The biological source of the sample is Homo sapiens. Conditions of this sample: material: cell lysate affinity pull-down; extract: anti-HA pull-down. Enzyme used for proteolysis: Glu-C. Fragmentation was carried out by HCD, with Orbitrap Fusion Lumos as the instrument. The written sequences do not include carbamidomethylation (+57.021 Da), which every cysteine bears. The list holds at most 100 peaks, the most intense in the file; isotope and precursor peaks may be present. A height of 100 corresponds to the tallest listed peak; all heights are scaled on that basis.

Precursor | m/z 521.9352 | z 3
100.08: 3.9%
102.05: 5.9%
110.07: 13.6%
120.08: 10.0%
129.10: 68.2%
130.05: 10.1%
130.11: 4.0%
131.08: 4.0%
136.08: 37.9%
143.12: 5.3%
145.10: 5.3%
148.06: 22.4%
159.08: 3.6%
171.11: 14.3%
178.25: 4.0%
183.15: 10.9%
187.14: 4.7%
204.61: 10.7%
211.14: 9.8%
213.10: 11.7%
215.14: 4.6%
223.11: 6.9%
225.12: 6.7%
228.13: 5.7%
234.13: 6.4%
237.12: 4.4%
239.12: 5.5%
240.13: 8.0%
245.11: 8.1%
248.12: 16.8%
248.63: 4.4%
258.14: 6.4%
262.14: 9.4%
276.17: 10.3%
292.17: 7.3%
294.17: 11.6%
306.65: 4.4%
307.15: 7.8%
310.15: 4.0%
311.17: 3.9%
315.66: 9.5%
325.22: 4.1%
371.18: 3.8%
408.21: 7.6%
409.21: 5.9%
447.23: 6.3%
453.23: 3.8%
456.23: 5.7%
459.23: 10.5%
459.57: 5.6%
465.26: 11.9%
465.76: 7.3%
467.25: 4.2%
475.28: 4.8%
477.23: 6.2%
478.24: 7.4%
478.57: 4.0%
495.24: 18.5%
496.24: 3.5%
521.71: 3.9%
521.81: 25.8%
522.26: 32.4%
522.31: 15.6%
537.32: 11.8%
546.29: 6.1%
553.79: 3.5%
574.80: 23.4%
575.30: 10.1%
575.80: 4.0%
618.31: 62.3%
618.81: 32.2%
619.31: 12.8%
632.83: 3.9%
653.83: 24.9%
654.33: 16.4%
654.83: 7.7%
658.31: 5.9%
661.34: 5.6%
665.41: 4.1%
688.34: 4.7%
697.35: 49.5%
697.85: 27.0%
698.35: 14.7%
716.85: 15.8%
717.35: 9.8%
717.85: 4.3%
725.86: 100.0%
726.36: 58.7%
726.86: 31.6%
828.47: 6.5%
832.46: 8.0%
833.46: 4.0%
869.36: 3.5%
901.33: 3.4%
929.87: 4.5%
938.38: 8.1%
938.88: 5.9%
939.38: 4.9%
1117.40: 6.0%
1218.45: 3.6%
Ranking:
#1 LGSASGSVGRVAMSRE	99%
Modifications: none | Formula: C62H110N22O23S | Precursor error: +0.2 ppm | Bond coverage: 8 of 15 | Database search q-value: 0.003 | From protein: Multiple myeloma tumor-associated protein 2 (MMTAG2, Q9BU76) | Residues: 121-136 | Specificity: one end was not made by the enzyme | Order taken from the database: S7-V8, G9-R15
Ion assignments:
148.06,y1
453.23,y8++
546.29,y10++
574.80,y11++
618.31,y12++
653.83,y13++
697.35,y14++
725.86,y15++
171.11,b2
258.14,b3
130.05,y1-H2O
688.34,y14-H2O++
716.85,y15-H2O++
240.13,b3-H2O
311.17,b4-H2O
143.12,a2
102.05,imm. E
575.30,y11++ M+1
575.80,y11++ M+2
618.81,y12++ M+1
619.31,y12++ M+2
654.33,y13++ M+1
654.83,y13++ M+2
697.85,y14++ M+1
698.35,y14++ M+2
717.35,y15-H2O++ M+1
717.85,y15-H2O++ M+2
726.36,y15++ M+1
726.86,y15++ M+2